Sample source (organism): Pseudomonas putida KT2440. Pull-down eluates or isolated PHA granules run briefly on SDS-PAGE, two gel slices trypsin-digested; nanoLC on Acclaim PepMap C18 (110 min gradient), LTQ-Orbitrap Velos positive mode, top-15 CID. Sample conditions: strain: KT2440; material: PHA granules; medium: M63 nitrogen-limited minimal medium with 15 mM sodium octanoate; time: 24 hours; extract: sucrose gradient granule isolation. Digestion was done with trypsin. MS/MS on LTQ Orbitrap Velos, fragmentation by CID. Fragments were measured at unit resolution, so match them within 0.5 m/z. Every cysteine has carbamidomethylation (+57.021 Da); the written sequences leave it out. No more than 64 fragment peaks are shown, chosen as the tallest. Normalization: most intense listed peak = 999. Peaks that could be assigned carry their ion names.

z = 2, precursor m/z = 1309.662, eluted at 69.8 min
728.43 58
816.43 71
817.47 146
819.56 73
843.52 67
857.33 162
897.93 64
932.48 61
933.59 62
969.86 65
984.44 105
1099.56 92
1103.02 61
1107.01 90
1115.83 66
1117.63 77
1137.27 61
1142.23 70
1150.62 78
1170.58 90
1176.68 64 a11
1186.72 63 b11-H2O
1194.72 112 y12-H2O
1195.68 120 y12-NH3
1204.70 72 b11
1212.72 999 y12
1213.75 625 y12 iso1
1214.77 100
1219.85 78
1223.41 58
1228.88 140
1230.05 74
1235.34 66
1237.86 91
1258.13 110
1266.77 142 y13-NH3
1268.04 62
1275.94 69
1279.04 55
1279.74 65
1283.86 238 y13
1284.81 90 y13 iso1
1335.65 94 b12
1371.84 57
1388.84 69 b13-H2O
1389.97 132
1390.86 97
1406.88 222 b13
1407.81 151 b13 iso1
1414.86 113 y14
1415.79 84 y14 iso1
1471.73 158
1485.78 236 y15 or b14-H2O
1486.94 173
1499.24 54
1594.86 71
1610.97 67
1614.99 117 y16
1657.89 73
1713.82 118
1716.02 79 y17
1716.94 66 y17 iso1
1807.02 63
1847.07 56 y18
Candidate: GQFVINLMTEAMAPTNTLSNPAAVK
Assignment confidence: probable, 90%
Competing matches: none close
Mods: none | Molecular formula: C114H188N30O36S2 | Intensity explained: 51% | Bond coverage: 6 of 24 | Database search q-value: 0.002 | Measured neutral mass: 2617.309 Da | Order taken from the database: G1-L7, E10-A11, P14-K25